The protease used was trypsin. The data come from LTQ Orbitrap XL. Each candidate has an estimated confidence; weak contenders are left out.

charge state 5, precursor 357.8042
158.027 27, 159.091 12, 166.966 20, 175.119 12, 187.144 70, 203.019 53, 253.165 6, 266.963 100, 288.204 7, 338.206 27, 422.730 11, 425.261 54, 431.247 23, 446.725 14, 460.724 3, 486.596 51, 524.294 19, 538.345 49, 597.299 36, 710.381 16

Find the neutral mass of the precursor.
The calculation (m/z − 1.00728) × 5 returns 1783.985 Da.

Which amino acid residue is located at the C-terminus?
Arginine, i.e. R.

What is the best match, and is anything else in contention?
- LTLLRPDDWHIHLR (confidence 99%)

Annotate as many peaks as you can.
175.119 (y1) | 288.204 (y2) | 425.261 (y3) | 538.345 (y4) | 338.206 (y5^2) | 431.247 (y6^2) | 486.596 (y11^3) | 524.294 (y12^3) | 422.730 (y6-NH3^2) | 187.144 (a2) | 159.091 (Imm-W)

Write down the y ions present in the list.
y1, y2, y3, y4, y5, y6, y11 and y12.

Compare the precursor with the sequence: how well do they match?
Expected m/z 357.8042; deviation 0.0 ppm.

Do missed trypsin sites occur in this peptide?
Count: 0.